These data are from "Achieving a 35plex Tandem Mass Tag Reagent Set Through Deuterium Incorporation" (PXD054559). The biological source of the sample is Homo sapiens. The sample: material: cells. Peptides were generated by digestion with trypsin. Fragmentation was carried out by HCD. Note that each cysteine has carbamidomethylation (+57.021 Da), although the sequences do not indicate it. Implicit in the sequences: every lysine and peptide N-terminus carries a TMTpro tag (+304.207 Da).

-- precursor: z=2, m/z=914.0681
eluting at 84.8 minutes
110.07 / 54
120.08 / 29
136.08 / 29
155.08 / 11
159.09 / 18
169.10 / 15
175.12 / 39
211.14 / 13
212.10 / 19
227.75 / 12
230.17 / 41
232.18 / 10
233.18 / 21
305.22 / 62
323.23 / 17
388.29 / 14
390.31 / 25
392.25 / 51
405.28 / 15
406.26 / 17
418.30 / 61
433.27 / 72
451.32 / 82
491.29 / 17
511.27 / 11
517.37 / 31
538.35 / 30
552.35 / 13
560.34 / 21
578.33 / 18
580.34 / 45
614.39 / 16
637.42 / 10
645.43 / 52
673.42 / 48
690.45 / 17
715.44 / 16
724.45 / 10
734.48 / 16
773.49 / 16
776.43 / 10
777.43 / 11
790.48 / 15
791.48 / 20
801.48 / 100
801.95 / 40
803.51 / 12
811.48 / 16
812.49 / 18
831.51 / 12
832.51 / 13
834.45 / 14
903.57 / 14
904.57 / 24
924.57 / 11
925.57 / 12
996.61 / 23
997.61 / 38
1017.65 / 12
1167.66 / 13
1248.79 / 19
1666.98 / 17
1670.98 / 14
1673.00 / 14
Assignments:
451.32: y1 +K
538.35: y2 +S
637.42: y3 +V
724.45: y4 +S
811.48: y5 +S
924.57: y6 +I
433.27: b1 +Q
580.34: b2 +F
790.48: b4 +PL
903.57: b5 +I
405.28: a1
552.35: a2
120.08: imm F
305.22: whole tag
925.57: y6 13C
Possible identities:
* QFPLIISSVSK [secure, 99%]
Calculated monoisotopic mass: 1826.1163 Da
Backbone bonds with an ion: 9 of 10
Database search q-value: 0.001
Protein: U6 snRNA (guanine-N(2))-methyltransferase THUMPD2 (THUMPD2, Q9BTF0)
Protein positions: 77-87
Observed mass: 1826.122 Da